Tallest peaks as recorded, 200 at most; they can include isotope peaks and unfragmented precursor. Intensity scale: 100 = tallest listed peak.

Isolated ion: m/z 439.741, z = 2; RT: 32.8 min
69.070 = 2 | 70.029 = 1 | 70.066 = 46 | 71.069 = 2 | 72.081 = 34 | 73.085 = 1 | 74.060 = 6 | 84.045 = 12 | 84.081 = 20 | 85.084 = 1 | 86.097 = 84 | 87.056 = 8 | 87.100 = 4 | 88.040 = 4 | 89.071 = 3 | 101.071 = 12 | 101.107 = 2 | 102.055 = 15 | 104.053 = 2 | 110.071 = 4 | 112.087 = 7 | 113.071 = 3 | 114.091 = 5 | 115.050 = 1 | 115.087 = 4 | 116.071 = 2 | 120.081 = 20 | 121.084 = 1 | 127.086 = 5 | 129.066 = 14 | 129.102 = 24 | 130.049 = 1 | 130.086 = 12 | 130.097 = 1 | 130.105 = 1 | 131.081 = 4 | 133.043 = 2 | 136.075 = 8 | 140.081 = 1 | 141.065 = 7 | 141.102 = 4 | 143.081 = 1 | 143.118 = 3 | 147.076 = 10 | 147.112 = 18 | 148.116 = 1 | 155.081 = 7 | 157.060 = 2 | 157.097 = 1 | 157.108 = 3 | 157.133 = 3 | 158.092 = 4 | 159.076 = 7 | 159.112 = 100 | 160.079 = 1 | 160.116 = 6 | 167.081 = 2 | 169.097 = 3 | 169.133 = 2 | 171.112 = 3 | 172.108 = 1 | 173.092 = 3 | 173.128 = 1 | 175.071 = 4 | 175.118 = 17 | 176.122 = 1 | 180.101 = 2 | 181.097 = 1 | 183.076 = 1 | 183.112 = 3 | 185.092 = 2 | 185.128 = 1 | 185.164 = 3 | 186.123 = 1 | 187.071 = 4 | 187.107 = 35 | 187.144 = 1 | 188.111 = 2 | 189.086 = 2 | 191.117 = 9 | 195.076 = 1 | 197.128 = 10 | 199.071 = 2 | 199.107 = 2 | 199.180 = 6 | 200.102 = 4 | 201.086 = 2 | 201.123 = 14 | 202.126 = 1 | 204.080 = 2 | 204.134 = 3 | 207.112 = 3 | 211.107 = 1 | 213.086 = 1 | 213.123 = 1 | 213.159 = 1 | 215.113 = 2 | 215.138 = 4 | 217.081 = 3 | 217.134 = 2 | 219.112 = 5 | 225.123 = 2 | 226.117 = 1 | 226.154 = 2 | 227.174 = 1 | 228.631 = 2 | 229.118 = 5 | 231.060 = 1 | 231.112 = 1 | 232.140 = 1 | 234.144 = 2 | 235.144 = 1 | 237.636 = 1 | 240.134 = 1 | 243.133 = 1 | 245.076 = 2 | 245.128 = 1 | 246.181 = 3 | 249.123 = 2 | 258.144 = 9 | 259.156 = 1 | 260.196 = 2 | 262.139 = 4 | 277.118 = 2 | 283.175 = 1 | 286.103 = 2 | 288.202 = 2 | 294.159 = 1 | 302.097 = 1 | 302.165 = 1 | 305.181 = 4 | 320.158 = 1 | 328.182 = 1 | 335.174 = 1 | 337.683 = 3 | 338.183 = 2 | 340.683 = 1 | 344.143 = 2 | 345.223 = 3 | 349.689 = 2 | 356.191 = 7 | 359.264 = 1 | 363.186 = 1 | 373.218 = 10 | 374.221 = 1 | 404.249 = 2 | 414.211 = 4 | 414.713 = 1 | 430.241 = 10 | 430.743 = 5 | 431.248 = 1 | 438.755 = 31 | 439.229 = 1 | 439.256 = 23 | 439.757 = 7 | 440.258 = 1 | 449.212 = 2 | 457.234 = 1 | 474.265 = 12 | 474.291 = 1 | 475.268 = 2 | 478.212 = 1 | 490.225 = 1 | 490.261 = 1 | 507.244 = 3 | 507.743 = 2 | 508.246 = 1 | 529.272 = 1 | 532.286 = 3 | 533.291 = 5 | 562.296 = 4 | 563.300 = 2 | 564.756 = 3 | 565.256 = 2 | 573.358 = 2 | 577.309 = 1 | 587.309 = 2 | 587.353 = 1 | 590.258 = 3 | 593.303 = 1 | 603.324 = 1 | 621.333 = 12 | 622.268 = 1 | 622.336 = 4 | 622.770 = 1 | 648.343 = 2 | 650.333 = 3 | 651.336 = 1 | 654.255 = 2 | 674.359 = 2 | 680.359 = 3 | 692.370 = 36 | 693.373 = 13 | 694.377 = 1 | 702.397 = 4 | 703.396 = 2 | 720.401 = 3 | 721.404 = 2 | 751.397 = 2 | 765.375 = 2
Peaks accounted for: 159.112 -> a2; 70.066 -> Imm-P; 692.370 -> y6; 187.107 -> b2; 72.081 -> Imm-V; 120.081 -> Imm-F; 175.118 -> y1; 693.373 -> y6 isotope; 621.333 -> y5; 474.265 -> y4; 373.218 -> y3; 191.117 -> internal AF-CO; 258.144 -> b3; 356.191 -> y3-NH3; 112.087 -> Imm-R-NH3; 160.116 -> a2 isotope; 74.060 -> Imm-T; 219.112 -> internal AF; 158.092 -> y1-NH3; 622.336 -> y5 isotope; 143.118 -> internal VA-CO; 337.683 -> y6-H2O^2; 171.112 -> internal VA; 157.108 -> y1-H2O; 169.097 -> b2-H2O; 475.268 -> y4 isotope; 199.107 -> internal TP; 188.111 -> b2 isotope; 71.069 -> Imm-P isotope; 228.631 -> y4-H2O^2; 249.123 -> internal FT; 674.359 -> y6-H2O; 338.183 -> y6-H2O^2 isotope; 374.221 -> y3 isotope; 603.324 -> y5-H2O; 302.165 -> y5-H2O^2; 73.085 -> Imm-V isotope; 231.112 -> internal FT-H2O; 121.084 -> Imm-F isotope; 694.377 -> y6 2nd isotope; 320.158 -> internal AFT; 181.097 -> internal TP-H2O; 176.122 -> y1 isotope; 237.636 -> y4^2; 240.134 -> b3-H2O
Shortlist:
1. SVAFTPTR (confidence 99%)
Formula: C39H63N11O12
Bond coverage: 5 of 7
From protein: Beta-2-microglobulin (LOC115595308, A0A671TNM3)
Protein's organism: Sparus aurata
Observed mass: 877.467 Da
Order taken from the database: S1-V2, P6-T7

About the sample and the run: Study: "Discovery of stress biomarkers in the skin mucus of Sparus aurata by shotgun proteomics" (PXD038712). Sample origin: Sparus aurata. The peptides result from digestion with trypsin. Instrument used: Q Exactive.